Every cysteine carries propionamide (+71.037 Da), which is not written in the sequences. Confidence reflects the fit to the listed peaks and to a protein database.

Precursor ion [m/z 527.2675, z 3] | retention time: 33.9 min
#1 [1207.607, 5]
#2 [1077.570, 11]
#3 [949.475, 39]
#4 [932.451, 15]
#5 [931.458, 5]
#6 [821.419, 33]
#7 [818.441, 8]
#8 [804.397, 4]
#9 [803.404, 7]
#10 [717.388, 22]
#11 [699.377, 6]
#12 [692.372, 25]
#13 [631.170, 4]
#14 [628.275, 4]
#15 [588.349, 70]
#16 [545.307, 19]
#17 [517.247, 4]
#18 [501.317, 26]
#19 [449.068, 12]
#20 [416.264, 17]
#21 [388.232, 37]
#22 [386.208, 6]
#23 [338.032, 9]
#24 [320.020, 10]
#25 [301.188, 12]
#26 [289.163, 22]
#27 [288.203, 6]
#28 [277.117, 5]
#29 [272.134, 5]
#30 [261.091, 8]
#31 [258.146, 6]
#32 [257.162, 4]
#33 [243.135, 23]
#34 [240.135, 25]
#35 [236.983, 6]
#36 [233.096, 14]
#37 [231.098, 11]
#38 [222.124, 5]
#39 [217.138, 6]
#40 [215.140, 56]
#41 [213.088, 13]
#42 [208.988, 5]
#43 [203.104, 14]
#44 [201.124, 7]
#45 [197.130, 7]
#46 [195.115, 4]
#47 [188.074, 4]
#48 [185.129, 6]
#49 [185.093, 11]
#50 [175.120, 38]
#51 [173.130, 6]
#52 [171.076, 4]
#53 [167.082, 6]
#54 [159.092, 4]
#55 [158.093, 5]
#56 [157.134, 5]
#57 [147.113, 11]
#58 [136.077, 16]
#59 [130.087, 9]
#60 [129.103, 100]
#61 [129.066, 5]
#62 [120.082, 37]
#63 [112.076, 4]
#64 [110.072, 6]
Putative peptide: LEMEKQEFEQLR, 0.99
Mods: none
Elemental formula: C68H110N18O23S
Calculated monoisotopic mass: 1578.7712 Da
Error: +6.0 ppm
Source protein: Nexilin (NEXN, Q0ZGT2)
Protein's organism: Homo sapiens
Identified fragments:
#1 [1207.607, 5] none
#2 [1077.570, 11] y8
#3 [949.475, 39] y7
#4 [932.451, 15] y7-NH3
#5 [931.458, 5] y7-H2O
#6 [821.419, 33] y6
#7 [818.441, 8] none
#8 [804.397, 4] y6-NH3
#9 [803.404, 7] y6-H2O
#10 [717.388, 22] none
#11 [699.377, 6] none
#12 [692.372, 25] y5
#13 [631.170, 4] none
#14 [628.275, 4] none
#15 [588.349, 70] none
#16 [545.307, 19] y4
#17 [517.247, 4] internal MEKQ
#18 [501.317, 26] none
#19 [449.068, 12] none
#20 [416.264, 17] y3
#21 [388.232, 37] none
#22 [386.208, 6] internal EKQ
#23 [338.032, 9] none
#24 [320.020, 10] none
#25 [301.188, 12] none
#26 [289.163, 22] none
#27 [288.203, 6] y2
#28 [277.117, 5] none
#29 [272.134, 5] none
#30 [261.091, 8] none
#31 [258.146, 6] none
#32 [257.162, 4] none
#33 [243.135, 23] b2
#34 [240.135, 25] none
#35 [236.983, 6] none
#36 [233.096, 14] none
#37 [231.098, 11] none
#38 [222.124, 5] none
#39 [217.138, 6] none
#40 [215.140, 56] a2
#41 [213.088, 13] none
#42 [208.988, 5] none
#43 [203.104, 14] none
#44 [201.124, 7] none
#45 [197.130, 7] none
#46 [195.115, 4] none
#47 [188.074, 4] none
#48 [185.129, 6] none
#49 [185.093, 11] none
#50 [175.120, 38] y1
#51 [173.130, 6] none
#52 [171.076, 4] none
#53 [167.082, 6] none
#54 [159.092, 4] none
#55 [158.093, 5] y1-NH3
#56 [157.134, 5] none
#57 [147.113, 11] none
#58 [136.077, 16] none
#59 [130.087, 9] none
#60 [129.103, 100] none
#61 [129.066, 5] none
#62 [120.082, 37] imm F
#63 [112.076, 4] none
#64 [110.072, 6] none

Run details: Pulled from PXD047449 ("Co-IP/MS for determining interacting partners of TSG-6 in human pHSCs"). Taxonomy: Homo sapiens. Experimental condition: material: primary hepatic stellate cells; treatment: recombinant His-tagged TSG-6; time: 2 h; extract: anti-His tag co-immunoprecipitation. Enzyme used for proteolysis: trypsin. Acquisition details: instrument Orbitrap Fusion, fragmentation HCD.